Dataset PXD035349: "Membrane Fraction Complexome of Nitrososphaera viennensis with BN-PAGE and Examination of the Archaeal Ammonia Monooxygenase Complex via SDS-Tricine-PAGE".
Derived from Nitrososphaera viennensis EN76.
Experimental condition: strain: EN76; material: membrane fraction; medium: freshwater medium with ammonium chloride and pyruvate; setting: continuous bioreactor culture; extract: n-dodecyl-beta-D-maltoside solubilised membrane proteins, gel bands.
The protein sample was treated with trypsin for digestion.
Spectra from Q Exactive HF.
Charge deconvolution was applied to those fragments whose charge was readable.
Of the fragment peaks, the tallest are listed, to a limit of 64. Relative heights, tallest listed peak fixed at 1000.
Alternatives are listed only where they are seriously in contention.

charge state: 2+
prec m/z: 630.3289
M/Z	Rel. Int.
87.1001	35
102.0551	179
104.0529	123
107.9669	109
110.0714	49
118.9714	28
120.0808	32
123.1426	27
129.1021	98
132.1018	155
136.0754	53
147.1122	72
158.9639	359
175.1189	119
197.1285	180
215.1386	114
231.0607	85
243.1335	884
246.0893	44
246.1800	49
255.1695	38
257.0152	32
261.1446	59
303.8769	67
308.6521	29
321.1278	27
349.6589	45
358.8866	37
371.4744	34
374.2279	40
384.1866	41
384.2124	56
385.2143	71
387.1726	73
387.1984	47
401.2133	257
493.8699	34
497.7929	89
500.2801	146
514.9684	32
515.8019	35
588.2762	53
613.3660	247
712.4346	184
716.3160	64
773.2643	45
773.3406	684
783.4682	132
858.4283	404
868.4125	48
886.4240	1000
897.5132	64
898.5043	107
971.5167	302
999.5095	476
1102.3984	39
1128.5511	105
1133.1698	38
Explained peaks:
132.1018: y1
261.1446: y2
374.2279: y3
387.1984: b3
716.3160: b6
773.3406: b7
387.1726: b7 2+
886.4240: b8
999.5095: b9
1128.5511: b10
243.1335: y2-H2O
349.6589: b6-H2O 2+
868.4125: b8-H2O
858.4283: a8
971.5167: a9
102.0551: imm E
Candidate peptides:
1. RTEAEEGILEL - 99%
Theoretical neutral mass: 1258.6405 Da; Precursor error: +2.2 ppm; Cleavages seen: 6 of 10; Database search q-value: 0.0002; Protein: Putative SAM-dependent methyltransferase (NVIE_019750, A0A060HRS8); Residues: 823-833; Taxon: Nitrososphaera viennensis; Measured neutral mass: 1258.643 Da